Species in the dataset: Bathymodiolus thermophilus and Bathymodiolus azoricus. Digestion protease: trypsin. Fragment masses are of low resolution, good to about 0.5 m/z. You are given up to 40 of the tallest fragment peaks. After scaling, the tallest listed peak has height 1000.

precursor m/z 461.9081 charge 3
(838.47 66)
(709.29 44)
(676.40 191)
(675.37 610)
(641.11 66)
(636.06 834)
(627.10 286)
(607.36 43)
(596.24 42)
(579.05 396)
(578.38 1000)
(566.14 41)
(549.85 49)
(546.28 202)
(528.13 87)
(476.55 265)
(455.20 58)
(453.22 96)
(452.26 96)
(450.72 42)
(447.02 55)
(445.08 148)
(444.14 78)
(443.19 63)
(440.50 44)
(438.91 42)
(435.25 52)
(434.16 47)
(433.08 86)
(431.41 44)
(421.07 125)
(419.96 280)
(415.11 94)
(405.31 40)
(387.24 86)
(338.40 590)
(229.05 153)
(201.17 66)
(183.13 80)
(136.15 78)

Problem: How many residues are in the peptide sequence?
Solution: Residue count: 11.

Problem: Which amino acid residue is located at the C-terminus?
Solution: Lysine (K).

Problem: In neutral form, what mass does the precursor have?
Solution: It is 1382.702 Da, since (m/z − 1.00728) × 3 gives that value.

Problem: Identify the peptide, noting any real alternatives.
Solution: {"IDGFLYPFHFK": "99%"}

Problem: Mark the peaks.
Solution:
431.41,y3+
675.37,y5+
338.40,y5++
838.47,y6+
419.96,y6++
476.55,y7++
549.85,y8++
636.06,y10++
229.05,b2+
433.08,b4+
546.28,b5+
709.29,b6+
415.11,b4-H2O+
201.17,a2+
578.38,y4+ or y9++
136.15,Y immonium
676.40,y5+ iso1

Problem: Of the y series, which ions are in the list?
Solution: y3, y5, y6, y7, y8 and y10.

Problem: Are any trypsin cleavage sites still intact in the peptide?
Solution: Missed sites: 0.

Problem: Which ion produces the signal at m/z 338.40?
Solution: mz=338.40; ion=y5++; description=the last 5 residues (PFHFK), charge 2+

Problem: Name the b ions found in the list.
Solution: b2, b4, b5 and b6.